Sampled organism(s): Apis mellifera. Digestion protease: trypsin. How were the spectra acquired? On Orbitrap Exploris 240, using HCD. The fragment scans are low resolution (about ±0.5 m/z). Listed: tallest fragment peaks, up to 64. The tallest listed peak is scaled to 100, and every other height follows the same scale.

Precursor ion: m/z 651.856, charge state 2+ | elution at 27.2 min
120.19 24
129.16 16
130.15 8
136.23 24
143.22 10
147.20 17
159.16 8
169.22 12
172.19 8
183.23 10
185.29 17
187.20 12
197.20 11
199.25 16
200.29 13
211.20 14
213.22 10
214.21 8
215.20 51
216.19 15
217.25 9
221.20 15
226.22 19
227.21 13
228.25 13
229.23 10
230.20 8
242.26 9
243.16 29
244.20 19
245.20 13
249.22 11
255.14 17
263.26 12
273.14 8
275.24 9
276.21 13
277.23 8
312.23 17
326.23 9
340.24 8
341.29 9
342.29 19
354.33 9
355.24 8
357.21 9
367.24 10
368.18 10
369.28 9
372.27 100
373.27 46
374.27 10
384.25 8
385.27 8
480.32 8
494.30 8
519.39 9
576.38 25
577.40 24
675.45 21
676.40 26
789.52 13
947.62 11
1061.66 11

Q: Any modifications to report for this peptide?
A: No, there is none to report.

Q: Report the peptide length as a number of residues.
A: Its length is 13 residues.

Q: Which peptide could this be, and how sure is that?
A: {"IENGTIVGFPGAK": "99%"}

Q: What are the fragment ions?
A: 120.19 = imm. F; 129.16 = y1-H2O; 147.20 = y1; 215.20 = a2; 243.16 = b2; 275.24 = y3; 340.24 = b3-NH3; 354.33 = y4-H2O; 357.21 = b3; 372.27 = y4; 519.39 = y5; 576.38 = y6; 675.45 = y7

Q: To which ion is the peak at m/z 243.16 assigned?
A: m/z 243.16 = b2; the first 2 residues (IE), charge 1+.

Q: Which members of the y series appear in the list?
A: y1, y3, y4, y5, y6 and y7.